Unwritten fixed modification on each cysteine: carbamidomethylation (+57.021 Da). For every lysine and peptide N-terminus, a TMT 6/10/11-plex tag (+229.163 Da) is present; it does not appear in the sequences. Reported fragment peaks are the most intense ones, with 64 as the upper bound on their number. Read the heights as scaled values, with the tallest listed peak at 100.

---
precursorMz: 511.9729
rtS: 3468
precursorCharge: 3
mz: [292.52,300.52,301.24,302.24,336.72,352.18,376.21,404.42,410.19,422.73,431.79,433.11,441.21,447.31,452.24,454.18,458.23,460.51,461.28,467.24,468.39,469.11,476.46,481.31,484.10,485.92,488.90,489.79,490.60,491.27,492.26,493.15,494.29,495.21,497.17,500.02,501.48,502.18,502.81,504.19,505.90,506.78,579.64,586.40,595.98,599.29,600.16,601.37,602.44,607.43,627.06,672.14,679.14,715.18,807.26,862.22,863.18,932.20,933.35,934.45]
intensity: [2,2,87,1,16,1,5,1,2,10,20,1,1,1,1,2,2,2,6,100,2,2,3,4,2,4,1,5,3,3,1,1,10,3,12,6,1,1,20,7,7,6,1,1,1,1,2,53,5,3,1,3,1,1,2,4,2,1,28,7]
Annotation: y1 at 376.21 | y3 at 601.37 | y3++ at 301.24 | y4++ at 336.72 | b6 at 862.22 | b6++ at 431.79 | b7 at 933.35 | b7++ at 467.24 | b6-H2O++ at 422.73 | b7-H2O++ at 458.23 | y3 isotope at 602.44 | b6 isotope at 863.18 | b7 isotope at 934.45
Best hit: SPLSTFAPQK - secure
Chemical formula: C65[13C]8H118N14[15N]2O19; Precursor error: +0.0 ppm; Bond coverage: 3 of 9; Protein: Protocadherin 9 (Pcdh9, F8VPK8); Protein positions: 1156-1165; Protein's organism: Mus musculus; Neutral mass: 1532.897 Da

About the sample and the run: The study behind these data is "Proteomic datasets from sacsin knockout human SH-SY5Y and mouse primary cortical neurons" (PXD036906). The analysed material came from Mus musculus. The protease used was trypsin. Fragmentation was carried out by CID. Fragment tolerance: 0.5 m/z.